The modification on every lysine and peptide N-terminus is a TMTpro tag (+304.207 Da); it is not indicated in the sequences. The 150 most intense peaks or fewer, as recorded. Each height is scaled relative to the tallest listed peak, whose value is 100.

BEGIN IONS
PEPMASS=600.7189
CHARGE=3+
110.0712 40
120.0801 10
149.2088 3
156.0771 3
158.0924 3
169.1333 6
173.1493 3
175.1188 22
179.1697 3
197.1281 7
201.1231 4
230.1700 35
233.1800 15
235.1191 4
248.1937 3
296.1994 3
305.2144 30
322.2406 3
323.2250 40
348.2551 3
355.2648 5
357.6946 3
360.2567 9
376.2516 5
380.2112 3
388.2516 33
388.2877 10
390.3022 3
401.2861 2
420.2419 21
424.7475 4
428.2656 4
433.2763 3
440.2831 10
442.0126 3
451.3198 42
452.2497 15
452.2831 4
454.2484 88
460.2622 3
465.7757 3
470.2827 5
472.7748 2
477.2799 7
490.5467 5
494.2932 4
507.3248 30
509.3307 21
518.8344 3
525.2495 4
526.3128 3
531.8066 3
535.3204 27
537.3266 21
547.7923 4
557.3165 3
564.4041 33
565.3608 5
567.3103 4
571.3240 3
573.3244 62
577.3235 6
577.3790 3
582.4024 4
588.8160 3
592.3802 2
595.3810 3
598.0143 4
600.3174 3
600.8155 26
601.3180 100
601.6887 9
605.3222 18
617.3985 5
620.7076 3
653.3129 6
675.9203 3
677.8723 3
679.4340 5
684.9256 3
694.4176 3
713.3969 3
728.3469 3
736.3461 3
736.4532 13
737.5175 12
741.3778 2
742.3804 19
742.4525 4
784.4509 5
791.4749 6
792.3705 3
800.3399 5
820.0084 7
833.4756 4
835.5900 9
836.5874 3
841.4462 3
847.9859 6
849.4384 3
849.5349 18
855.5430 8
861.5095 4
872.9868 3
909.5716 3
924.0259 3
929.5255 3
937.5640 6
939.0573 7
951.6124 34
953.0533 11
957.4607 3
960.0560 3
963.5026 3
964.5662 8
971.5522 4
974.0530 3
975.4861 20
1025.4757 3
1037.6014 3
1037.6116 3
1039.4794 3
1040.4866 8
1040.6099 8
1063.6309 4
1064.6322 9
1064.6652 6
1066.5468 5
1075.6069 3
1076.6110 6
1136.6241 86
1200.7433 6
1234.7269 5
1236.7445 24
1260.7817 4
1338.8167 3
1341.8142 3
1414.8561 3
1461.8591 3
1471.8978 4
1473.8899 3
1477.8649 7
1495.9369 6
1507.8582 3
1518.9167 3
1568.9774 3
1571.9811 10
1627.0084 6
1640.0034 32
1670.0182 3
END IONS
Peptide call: KVDLGDLK
Posterior probability: 99%
Also possible: none
Modifications: only the fixed ones | Molecular formula: C63[13C]21H145N13[15N]6O22 | Calculated mass: 1799.1338 Da | Matched intensity: 15% | Protein match: F-box only protein 30 (Fbxo30, Q8BJL1) | Residues: 371-378 | Protein's organism: Mus musculus | Order taken from the database: none
Assignments: 305.2144 is cleaved tag, 451.3198 is y1, 564.4041 is y2, 679.4340 is y3, 736.4532 is y4, 737.5175 is b1, 849.5349 is y5, 951.6124 is b3, 964.5662 is y6, 1063.6309 is y7, 1236.7445 is b6

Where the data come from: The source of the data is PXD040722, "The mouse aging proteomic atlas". Species sampled: Mus musculus. Recorded for this sample: strain: C57BL/6J; genotype: wild type; mixed in run: ages 6, 15, 24 and 30 months. Cleavage enzyme: trypsin. MS used: Orbitrap Fusion Lumos.